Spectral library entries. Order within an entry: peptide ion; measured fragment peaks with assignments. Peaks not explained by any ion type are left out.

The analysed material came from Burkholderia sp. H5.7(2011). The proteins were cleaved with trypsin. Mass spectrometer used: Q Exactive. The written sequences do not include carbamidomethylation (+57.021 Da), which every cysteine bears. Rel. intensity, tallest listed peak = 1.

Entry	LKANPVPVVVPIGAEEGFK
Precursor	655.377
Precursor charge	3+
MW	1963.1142
#	M/Z	rel_int	label
1	947.479	1.00	y9
2	737.344	0.59	y7
3	918.572	0.48	b9
4	819.507	0.43	b8
5	183.148	0.35	internal-PI-CO
6	474.244	0.32	y9(2+)
7	850.428	0.22	y8
8	623.386	0.22	b6
9	169.133	0.14	internal-PV-CO
10	197.128	0.13	internal-PV
11	360.723	0.12	b7(2+)
12	211.143	0.11	internal-PI
13	296.195	0.10	b3-NH3
14	480.244	0.06	y4
15	312.195	0.04	b6(2+)
16	351.201	0.04	y3
17	606.361	0.04	b6-NH3
18	427.269	0.04	b4
19	459.792	0.03	b9(2+)
Confidence: near certain, 99%

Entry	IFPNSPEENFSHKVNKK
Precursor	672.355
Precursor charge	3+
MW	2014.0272
#	M/Z	rel_int	label
1	877.946	1.00	y15(2+)
2	233.165	0.91	a2
3	772.398	0.62	y13(2+)
4	212.103	0.54	internal-PN
5	728.882	0.52	y12(2+)
6	585.633	0.49	y15(3+)
7	829.421	0.46	y14(2+)
8	299.135	0.32	internal-PNS
9	261.160	0.26	b2
10	869.439	0.26	y15-NH3(2+)
11	763.894	0.16	y13-NH3(2+)
12	820.912	0.16	y14-NH3(2+)
13	804.891	0.15	b14-H2O(2+)
14	763.390	0.15	y13-H2O(2+)
15	147.113	0.14	y1
16	488.321	0.13	y4
17	389.251	0.12	y3
18	244.094	0.11	internal-EN
19	720.373	0.11	y12-NH3(2+)
20	840.513	0.11	y7
21	275.210	0.10	y2
22	184.108	0.10	internal-PN-CO
23	1456.752	0.10	y12
24	868.948	0.09	y15-H2O(2+)
25	813.908	0.09	b14(2+)
26	616.423	0.09	y5
27	719.876	0.09	y12-H2O(2+)
28	820.415	0.08	y14-H2O(2+)
29	1101.616	0.07	y9
30	634.658	0.06	y16(3+)
31	753.472	0.06	y6
Confidence: near certain, 99%

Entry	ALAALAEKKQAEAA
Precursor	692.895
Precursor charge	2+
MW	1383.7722
#	M/Z	rel_int	label
1	256.165	1.00	b3
2	327.202	0.83	b4
3	185.128	0.79	b2
4	157.133	0.63	a2
5	945.496	0.47	y9
6	600.833	0.28	y12(2+)
7	856.450	0.26	y8-H2O
8	1058.580	0.25	y10
9	874.462	0.23	y8
10	565.315	0.20	y11(2+)
11	299.208	0.19	a4
12	1040.575	0.16	y10-H2O
13	440.289	0.16	b5
14	745.416	0.16	y7
15	617.326	0.14	y6
16	657.370	0.14	y13(2+)
17	1200.654	0.13	y12
18	1129.610	0.13	y11
19	412.290	0.13	a5
20	857.443	0.11	y8-NH3
21	529.794	0.11	y10(2+)
22	161.092	0.10	y2
23	201.087	0.10	internal-AE
24	369.246	0.10	internal-LAAL
25	272.123	0.09	y3-H2O
26	1041.560	0.08	y10-NH3
27	473.255	0.08	y9(2+)
28	1111.607	0.08	y11-H2O
29	511.322	0.07	b6
30	648.369	0.05	b13(2+)
31	684.382	0.05	prec-NH3(2+)
32	520.785	0.04	y10-H2O(2+)
33	143.081	0.04	y2-H2O
34	612.850	0.04	b12(2+)
35	1024.611	0.03	b10
Confidence: near certain, 99%